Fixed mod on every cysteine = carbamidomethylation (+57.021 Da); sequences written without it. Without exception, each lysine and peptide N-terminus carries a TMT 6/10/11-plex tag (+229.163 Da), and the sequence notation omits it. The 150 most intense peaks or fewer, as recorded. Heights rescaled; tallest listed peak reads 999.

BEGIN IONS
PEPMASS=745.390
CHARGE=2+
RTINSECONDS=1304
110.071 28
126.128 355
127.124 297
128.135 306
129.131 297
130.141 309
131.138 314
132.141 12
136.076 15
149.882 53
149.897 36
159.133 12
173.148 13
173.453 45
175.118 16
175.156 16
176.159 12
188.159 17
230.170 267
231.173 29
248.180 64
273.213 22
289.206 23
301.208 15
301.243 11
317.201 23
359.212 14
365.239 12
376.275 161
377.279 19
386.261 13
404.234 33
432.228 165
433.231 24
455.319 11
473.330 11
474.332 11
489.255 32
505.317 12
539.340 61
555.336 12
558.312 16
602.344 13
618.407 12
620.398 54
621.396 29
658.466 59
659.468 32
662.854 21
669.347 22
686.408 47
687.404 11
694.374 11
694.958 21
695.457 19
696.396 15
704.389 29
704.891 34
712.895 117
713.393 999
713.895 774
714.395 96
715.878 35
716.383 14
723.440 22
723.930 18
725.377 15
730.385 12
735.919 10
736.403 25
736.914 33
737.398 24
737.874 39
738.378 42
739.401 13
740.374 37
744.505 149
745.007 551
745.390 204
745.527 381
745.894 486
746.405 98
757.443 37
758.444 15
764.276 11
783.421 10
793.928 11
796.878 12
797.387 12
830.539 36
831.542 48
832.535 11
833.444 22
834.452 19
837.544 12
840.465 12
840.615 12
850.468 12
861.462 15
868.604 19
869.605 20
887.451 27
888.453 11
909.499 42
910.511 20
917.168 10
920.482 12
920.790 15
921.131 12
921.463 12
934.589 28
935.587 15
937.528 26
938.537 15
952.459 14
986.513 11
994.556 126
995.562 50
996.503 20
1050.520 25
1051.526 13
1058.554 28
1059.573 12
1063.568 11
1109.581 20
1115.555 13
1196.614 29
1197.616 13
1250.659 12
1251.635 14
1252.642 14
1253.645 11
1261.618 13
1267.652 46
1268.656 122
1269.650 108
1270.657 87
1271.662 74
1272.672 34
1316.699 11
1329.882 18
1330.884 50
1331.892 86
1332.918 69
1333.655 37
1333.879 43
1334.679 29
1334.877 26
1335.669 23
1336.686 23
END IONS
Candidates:
  SDGPM(+15.99)AFYK 0.99
Calculated mass: 1488.7688 Da
Matched intensity: 54%
Bond coverage: 7 of 8
Source protein: Mitochondrial uncoupling protein 1 (PUMP1, O81845)
Taxon: Arabidopsis thaliana
Precursor neutral mass: 1488.765 Da
Order not fixed by the main ion series: P4-M5
Ion assignments: {"713.393": "precursor-CH4SO^2", "713.895": "precursor-CH4SO^2+i", "126.128": "tag reporter", "131.138": "tag reporter", "130.141": "tag reporter", "128.135": "tag reporter", "127.124": "tag reporter", "129.131": "tag reporter", "230.170": "tag ion", "745.390": "precursor^2", "432.228": "b2", "376.275": "y1", "994.556": "y7-CH4SO", "714.395": "precursor-CH4SO^2+2i", "539.340": "y2", "995.562": "y7-CH4SO+i", "686.408": "y3", "740.374": "b6-CH4SO", "757.443": "y4", "404.234": "a2", "489.255": "b3", "231.173": "tag ion+i", "1058.554": "y7", "887.451": "y5-NH3", "937.528": "y6-CH4SO", "433.231": "b2+i", "317.201": "b1", "289.206": "a1", "1109.581": "y8-CH4SO", "377.279": "y1+i", "136.076": "imm(Y)", "758.444": "y4+i", "938.537": "y6-CH4SO+i", "132.141": "tag reporter+i", "888.453": "y5-NH3+i", "687.404": "y3+i"}

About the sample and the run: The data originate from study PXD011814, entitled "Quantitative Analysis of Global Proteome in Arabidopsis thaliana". Species sampled: Arabidopsis thaliana. Conditions of this sample: material: seedling. The sample was digested using trypsin. These are HCD spectra acquired on Q Exactive.